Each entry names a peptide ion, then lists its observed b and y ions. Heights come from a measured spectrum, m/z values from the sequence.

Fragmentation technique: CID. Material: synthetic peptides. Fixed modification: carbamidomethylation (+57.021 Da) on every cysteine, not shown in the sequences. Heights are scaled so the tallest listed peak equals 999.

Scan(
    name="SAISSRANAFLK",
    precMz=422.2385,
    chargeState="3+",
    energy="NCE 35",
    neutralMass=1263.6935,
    Mz=np.array([147.1128,159.0764,204.1363,260.1969,272.1605,296.6763,301.6665,332.1949,337.1850,359.1925,394.2065,407.2653,410.2454,429.7250,446.2245,453.7614,478.3024,497.2774,503.2592,553.8195,559.8013,589.3380,592.3453,602.3256,663.3824,673.3628,819.4835,858.4428,906.5156,993.5476,1005.5112,1118.5953]),
    abundance=np.array([3,71,1,1,32,1,2,1,3,7,3,5,13,1,1,50,2,451,2,999,3,25,3,1,2,1,1,1,1,1,1,1]),
    assignment=["y1","b2","y3++","y2","b3","y5++","b6++","y6++","b7++","b4","b8++","y3","y7++","b9++","b5","y8++","y4","y9++","b10++","y10++","b11++","y11++","y5","b6","y6","b7","y7","b9","y8","y9","b10","b11"]
)

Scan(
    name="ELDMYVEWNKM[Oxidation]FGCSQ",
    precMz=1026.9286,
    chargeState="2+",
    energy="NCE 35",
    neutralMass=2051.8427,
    Mz=np.array([358.1609,394.1391,451.1606,489.2014,494.2048,587.2444,598.2290,652.2647,701.2999,728.3178,745.2643,751.3331,830.3627,848.3518,873.3593,880.3757,905.8653,910.3781,962.4073,987.4023,1066.4550,1173.4816,1180.4979,1302.5242,1308.5929,1401.5925,1455.6283,1564.6559,1602.6967,1659.7181,1695.6964,1810.7234,1819.7488,1906.7809]),
    abundance=np.array([42,165,388,102,62,39,534,309,54,113,224,457,264,220,371,901,200,822,256,704,229,588,199,703,133,311,676,136,999,218,22,89,224,61]),
    assignment=["b3","y3","y4","b4","y8++","y9++","y5","b5","y11++","b11++","y6","b6","b13++","y13++","y7","b7","y14++","b14++","y15++","y8","b8","y9","b9","y10","b10","y11","b11","y12","b12","b13","y13","y14","b14","b15"]
)

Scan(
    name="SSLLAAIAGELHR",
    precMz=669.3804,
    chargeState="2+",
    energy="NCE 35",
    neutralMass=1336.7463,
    Mz=np.array([288.1554,312.1779,401.2395,425.2619,433.7458,469.2643,472.2766,525.8063,543.3137,554.3045,582.3246,582.3484,611.3260,625.8644,656.3978,682.3631,727.4349,784.4564,795.4471,866.4843,913.4989,937.5214,1026.5830,1050.6055,1163.6418,1163.6896]),
    abundance=np.array([64,107,58,140,5,53,89,294,246,132,77,77,999,8,163,887,140,38,529,557,69,407,42,55,139,139]),
    assignment=["b3","y2","b4","y3","y8++","y9++","b5","y10++","b6","y4","b12++","y11++","y5","y12++","b7","y6","b8","b9","y7","y8","b10","y9","b11","y10","b12","y11"]
)

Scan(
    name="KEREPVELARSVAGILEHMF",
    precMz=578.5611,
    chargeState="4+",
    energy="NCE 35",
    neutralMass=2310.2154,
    Mz=np.array([166.0863,214.1186,217.5965,247.1414,258.1448,272.1479,282.1178,290.1556,297.1267,320.6743,338.6598,351.5294,370.2085,395.2018,403.5630,414.2459,420.5570,423.7126,432.5737,434.1856,434.7298,444.2361,459.2311,465.5965,481.9308,489.2756,491.2718,508.2827,508.7653,543.2885,545.9774,557.9678,563.2283,583.6721,590.3187,633.3329,640.3413,648.3569,665.8505,676.3123,685.3666,697.8912,716.0527,722.3925,728.3807,733.4097,739.4097,761.9205,786.9138,789.3964,818.4625,836.4480,846.4178,868.4523,875.0045,884.9744,917.4550,939.5258,949.4957,981.5364,1016.5234,1027.5463,1052.5735,1073.5756,1103.5554,1259.6565]),
    abundance=np.array([40,2,1,3,17,16,7,1,230,29,131,14,190,42,35,69,45,17,49,232,232,27,35,81,52,198,82,203,203,126,355,25,348,72,49,40,51,129,131,459,135,94,351,497,642,268,50,894,519,73,999,33,114,31,397,116,38,998,3,2,17,15,3,3,4,1]),
    assignment=["y1","b5+++","y3++","b6+++","b2","b4++","y4++","b7+++","y2","b5++","y5++","b9+++","b6++","y6++","b10+++","b3","y11+++","y7++","b11+++","y3","b7++","y12+++","y8++","b12+++","y13+++","b13+++","b8++","b14+++","y9++","b4","b15+++","y15+++","y4","b16+++","y16+++","y17+++","b5","b11++","y12++","y5","y18+++","b12++","b19+++","y13++","y19+++","b13++","b6","b14++","y14++","y6","b15++","y15++","y7","b7","b16++","y16++","y8","b17++","y17++","b8","y9","y18++","b9","b19++","y10","y11"]
)

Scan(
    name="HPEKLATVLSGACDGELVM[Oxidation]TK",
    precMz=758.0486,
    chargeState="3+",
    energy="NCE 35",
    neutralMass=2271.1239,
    Mz=np.array([235.1190,247.6358,248.1605,303.1739,364.1616,389.2163,395.1959,397.2098,438.7505,492.2565,494.2643,495.2926,534.7386,538.8086,567.3193,570.2572,598.7679,602.8379,605.3406,607.3484,642.2839,676.3777,682.8532,698.8260,736.3909,740.3666,748.3602,768.8774,777.4254,793.4124,833.3987,834.4026,876.4938,890.9446,908.4393,939.4749,954.9921,989.5778,1012.9926,1019.5134,1063.5165,1068.4700,1076.6099,1133.6313,1139.5071,1196.5286,1204.6685,1283.5607,1364.6991,1396.6447,1479.7261,1495.7131,1667.7979]),
    abundance=np.array([62,12,46,13,32,29,599,15,62,52,378,231,237,140,73,106,71,219,67,324,226,86,255,124,154,756,89,120,81,367,290,93,217,105,426,881,42,150,115,170,204,999,69,71,216,310,85,368,4,46,9,7,9]),
    assignment=["b2","y4++","y2","b5++","b3","b7++","y3","y7++","b8++","b4","y4","b9++","y9++","b10++","b11++","y10++","y11++","b12++","b5","y5","y12++","b6","b13++","y13++","y6","b14++","y14++","b15++","b7","y7","b16++","y16++","b8","y17++","y8","b18++","y18++","b9","b19++","y19++","b20++","y9","b10","b11","y10","y11","b12","y12","b13","y13","b14","y14","y16"]
)